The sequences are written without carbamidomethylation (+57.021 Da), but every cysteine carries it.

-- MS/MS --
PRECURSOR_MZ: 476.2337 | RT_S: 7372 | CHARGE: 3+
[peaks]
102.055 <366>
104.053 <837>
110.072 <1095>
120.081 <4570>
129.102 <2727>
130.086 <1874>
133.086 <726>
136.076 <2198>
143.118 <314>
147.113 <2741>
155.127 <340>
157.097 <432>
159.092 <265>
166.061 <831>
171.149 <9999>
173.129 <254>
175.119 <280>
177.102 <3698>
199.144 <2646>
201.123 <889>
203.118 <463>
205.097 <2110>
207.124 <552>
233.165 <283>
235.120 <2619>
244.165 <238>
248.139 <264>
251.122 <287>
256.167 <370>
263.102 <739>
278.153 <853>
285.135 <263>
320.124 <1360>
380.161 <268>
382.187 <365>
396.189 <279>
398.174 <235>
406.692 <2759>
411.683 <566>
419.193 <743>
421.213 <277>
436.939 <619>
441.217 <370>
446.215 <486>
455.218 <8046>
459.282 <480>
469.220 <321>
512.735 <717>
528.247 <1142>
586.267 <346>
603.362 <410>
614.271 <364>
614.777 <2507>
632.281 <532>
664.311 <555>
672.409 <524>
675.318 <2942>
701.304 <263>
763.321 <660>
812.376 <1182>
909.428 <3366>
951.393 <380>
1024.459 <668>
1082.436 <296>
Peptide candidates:
  VVGFDPHFSYMK (prob. 99%)
Modifications: none; Chemical formula: C68H95N15O17S; Theoretical neutral mass: 1425.6751 Da; Error: +2.9 ppm; Backbone bonds with an ion: 11 of 11; Measured neutral mass: 1425.679 Da; Stretches of unproven order: none
Annotated peaks: immonium M = 104.05 | immonium H = 110.07 | immonium F = 120.08 | y1-H2O+ = 129.10 | y1-NH3+ = 130.09 | immonium Y = 136.08 | y1+ = 147.11 | int. VG = 157.10 | a2+ = 171.15 | int. GF-CO = 177.10 | b2+ = 199.14 | int. GF = 205.10 | int. PH-CO = 207.12 | int. PH = 235.12 | b3+ = 256.17 | int. FD = 263.10 | y2+ = 278.15 | int. HF = 285.14 | int. GFD = 320.12 | int. FSY-H2O = 380.16 | int. PHF = 382.19 | int. FSY = 398.17 | y6++ = 406.69 | int. VGFD = 419.19 | y3+ = 441.22 | y7-H2O++ = 446.22 | y7++ = 455.22 | int. PHFS = 469.22 | y8++ = 512.74 | y4+ = 528.25 | y9++ = 586.27 | y10++ = 614.78 | int. PHFSY = 632.28 | y11++ = 664.31 | y5+ = 675.32 | int. PHFSYM = 763.32 | y6+ = 812.38 | y7+ = 909.43 | y8+ = 1024.46

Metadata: Species of origin: Homo sapiens. Fragmentation: HCD.